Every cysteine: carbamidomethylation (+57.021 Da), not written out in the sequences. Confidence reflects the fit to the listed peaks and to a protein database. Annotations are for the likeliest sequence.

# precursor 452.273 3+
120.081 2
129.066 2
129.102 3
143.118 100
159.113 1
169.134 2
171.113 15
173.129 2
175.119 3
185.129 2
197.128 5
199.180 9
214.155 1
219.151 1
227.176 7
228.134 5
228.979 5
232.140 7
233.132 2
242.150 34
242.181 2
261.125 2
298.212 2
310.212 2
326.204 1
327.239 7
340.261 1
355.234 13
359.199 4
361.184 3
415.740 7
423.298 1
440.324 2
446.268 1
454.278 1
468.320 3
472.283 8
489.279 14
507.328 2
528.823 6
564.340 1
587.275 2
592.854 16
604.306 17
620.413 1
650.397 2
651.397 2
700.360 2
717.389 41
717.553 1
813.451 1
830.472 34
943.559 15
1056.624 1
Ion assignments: -
Best match: no peptide assigned
Observed mass: 1353.797 Da

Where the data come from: Conditions of this sample: organism: Metallosphaera javensis and Candidatus Micrarchaeota ARM-1; material: whole cells; treatment: co-culture with symbiont ARM-1. Peptides were produced with trypsin as the protease. Peptides were fragmented with HCD and the spectra were recorded on Orbitrap Exploris 480.